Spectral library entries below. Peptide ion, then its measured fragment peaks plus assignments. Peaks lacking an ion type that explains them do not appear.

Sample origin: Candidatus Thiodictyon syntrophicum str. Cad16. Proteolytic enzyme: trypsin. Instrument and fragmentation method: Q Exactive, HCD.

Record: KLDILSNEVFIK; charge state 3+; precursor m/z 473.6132
120.081	18	immonium F
129.102	35	y1-H2O
130.086	12	y1-NH3
147.112	23	y1
260.196	17	y2
331.124	10	SNE internal
339.200	9	b3-H2O
407.265	48	y3
442.302	38	a4
470.297	100	b4
506.332	21	y4
635.373	14	y5
836.452	21	y7
Est. probability: 99%

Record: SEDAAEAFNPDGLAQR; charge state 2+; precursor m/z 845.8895
175.119	13	y1
189.086	8	a2
217.081	12	b2
258.108	9	DAA internal
270.108	6	PDG internal
272.124	13	AAE internal
332.108	48	b3
357.176	17	DGLA internal
374.215	9	y3
385.135	15	b4-H2O
387.149	7	EDAA internal
456.173	9	b5-H2O
474.183	14	b5
544.319	91	y5
585.215	9	b6-H2O
674.260	10	b7
756.401	94	y7
870.443	69	y8
1017.512	100	y9
1088.550	58	y10
1217.587	32	y11
1218.591	35	y11 isotope
1288.633	15	y12
Est. probability: 99%

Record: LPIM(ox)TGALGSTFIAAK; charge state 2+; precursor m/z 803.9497
120.081	53	immonium F
129.102	20	y1-H2O
147.113	56	y1
183.149	100	a2
185.128	35	AL internal
211.144	98	b2
218.150	21	y2
289.186	69	y3
306.217	16	b3-H2O
324.229	22	b3
358.180	75	PIM(ox) internal
402.272	14	y4
471.263	42	b4
572.312	15	b5
700.365	17	b7
715.409	21	y15-CH4SO(2+)
747.407	57	y15(2+)
771.951	37	parent-CH4SO(2+)
794.443	75	y8
907.524	63	y9
978.569	21	y10
1035.583	78	y11
1040.552	13	b11-H2O
1136.632	85	y12
1219.667	43	y13-CH4SO
1396.743	17	y14
Est. probability: 99%